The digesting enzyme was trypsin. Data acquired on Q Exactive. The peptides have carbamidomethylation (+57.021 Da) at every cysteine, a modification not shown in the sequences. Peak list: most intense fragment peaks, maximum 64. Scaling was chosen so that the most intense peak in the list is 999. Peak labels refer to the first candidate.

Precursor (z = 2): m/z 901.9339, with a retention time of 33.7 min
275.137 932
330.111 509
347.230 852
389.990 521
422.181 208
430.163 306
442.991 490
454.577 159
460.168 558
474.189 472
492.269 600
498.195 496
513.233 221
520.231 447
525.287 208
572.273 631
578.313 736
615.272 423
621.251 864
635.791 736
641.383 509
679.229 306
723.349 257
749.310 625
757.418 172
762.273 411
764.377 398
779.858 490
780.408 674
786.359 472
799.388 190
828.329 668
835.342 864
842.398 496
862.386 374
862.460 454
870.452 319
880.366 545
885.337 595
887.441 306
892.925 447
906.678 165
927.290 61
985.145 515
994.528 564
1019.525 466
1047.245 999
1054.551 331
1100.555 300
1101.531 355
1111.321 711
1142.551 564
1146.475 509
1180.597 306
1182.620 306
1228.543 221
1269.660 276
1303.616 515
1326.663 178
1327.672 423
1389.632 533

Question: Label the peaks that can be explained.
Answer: 621.251 = y6 | 749.310 = y7 +Q | 862.386 = y8 +L | 641.383 = b5 | 870.452 = b7 +DN | 1054.551 = b9 +AL | 1182.620 = b10 +Q | 1269.660 = b11 +S | 1326.663 = b12 +G | 764.377 = b14(2+) +NS | 460.168 = y4-NH3 | 779.858 = y14-NH3(2+) | 525.287 = b4-NH3 | 892.925 = precursor-H2O(2+)

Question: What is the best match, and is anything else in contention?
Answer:
  VQWKVDNALQSGNSQE (confidence 0.99)

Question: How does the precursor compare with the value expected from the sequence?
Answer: Calculated m/z 901.9370 implies an error of -3.5 ppm.

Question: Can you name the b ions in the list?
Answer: b5, b7, b9, b10, b11, b12 and b14.